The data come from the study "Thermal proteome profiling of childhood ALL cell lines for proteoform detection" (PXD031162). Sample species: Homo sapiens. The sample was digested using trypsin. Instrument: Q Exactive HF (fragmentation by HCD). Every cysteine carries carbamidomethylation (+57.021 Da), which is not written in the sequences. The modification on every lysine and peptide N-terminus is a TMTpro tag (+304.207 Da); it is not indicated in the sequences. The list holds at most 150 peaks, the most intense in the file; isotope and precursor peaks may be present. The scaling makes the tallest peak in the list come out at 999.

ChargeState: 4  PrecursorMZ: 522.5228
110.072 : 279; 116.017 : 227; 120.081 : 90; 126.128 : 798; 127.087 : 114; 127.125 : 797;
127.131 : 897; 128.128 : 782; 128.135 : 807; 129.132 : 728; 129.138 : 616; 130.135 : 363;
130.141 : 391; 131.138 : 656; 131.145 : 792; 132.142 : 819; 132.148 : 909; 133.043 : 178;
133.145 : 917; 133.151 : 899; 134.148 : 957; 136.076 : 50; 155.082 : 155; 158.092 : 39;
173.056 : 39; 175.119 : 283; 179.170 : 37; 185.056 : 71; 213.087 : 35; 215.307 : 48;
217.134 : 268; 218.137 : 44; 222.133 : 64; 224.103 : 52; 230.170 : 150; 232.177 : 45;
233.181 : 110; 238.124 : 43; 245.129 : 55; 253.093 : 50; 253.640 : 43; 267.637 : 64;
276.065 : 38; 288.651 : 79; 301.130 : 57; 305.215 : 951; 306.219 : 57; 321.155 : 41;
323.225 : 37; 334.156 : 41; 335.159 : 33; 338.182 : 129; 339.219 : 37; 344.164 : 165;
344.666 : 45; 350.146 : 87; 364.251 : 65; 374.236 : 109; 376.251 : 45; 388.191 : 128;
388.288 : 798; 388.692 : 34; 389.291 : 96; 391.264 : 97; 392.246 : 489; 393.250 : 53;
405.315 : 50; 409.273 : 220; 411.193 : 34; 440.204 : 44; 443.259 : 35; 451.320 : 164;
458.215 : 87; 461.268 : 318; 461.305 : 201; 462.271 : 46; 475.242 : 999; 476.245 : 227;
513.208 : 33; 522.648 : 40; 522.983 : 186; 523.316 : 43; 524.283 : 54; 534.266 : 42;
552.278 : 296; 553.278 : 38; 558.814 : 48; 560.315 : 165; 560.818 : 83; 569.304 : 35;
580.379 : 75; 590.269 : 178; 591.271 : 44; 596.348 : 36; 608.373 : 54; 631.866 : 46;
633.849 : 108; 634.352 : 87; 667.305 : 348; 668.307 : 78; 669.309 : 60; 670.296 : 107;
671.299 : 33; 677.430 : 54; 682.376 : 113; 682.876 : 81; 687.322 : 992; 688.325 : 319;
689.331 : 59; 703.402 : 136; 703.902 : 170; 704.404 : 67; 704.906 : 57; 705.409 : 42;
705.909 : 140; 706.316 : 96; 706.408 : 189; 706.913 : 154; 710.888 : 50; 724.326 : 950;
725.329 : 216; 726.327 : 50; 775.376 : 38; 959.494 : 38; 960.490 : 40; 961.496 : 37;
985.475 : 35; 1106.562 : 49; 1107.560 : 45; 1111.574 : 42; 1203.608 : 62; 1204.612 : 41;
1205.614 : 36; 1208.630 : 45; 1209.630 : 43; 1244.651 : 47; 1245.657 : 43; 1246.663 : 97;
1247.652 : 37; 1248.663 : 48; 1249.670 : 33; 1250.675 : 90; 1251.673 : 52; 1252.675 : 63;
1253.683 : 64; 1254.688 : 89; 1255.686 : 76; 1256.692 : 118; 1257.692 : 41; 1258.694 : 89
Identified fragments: 175.119: y1+ +R; 338.182: y2+ +Y; 475.242: y3+ +H; 238.124: y3++; 590.269: y4+ +D; 687.322: y5+ +P; 344.164: y5++; 560.315: y6++ +K; 633.849: y7++ +F; 682.376: y8++ +P; 710.888: y9++ +G; 392.246: b1+ +S; 552.278: b2+ +C; 667.305: b3+ +D; 724.326: b4+ +G; 158.092: y1-NH3+; 321.155: y2-NH3+; 458.215: y3-NH3+; 670.296: y5-NH3+; 534.266: b2-H2O+; 706.316: b4-H2O+; 364.251: a1+; 524.283: a2+; 127.087: int. GP-CO; 155.082: int. GP; 173.056: int. DG; 213.087: int. PD; 217.134: int. PF-CO; 245.129: int. PF; 253.093: int. DH; 276.065: int. CD; 301.130: int. HY; 350.146: int. PDH; 513.208: int. PDHY; 580.379: int. FK; 677.430: int. PFK; 110.072: imm H; 120.081: imm F; 133.043: imm C(cam); 136.076: imm Y; 305.215: intact tag; 126.128: tag reporter; 127.125: tag reporter; 127.131: tag reporter; 128.128: tag reporter; 128.135: tag reporter; 129.132: tag reporter; 129.138: tag reporter; 130.135: tag reporter; 130.141: tag reporter; 131.138: tag reporter; 131.145: tag reporter; 132.142: tag reporter; 132.148: tag reporter; 133.145: tag reporter; 133.151: tag reporter; 134.148: tag reporter; 218.137: int. PF-CO M+1; 306.219: intact tag M+1; 344.666: y5++ M+1; 393.250: b1+ M+1; 476.245: y3+ M+1; 553.278: b2+ M+1; 560.818: y6++ M+1; 591.271: y4+ M+1; 634.352: y7++ M+1; 668.307: b3+ M+1; 669.309: b3+ M+2; 671.299: y5-NH3+ M+1; 682.876: y8++ M+1; 688.325: y5+ M+1; 689.331: y5+ M+2; 725.329: b4+ M+1; 726.327: b4+ M+2
Possible peptides:
1. SCDGPFKPDHYR - near certain
Calculated monoisotopic mass: 2086.0551 Da; Precursor error: +3.3 ppm; Bonds covered: 11 of 11; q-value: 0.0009; Source protein: Adenosylhomocysteinase (AHCY, P23526); Species: Homo sapiens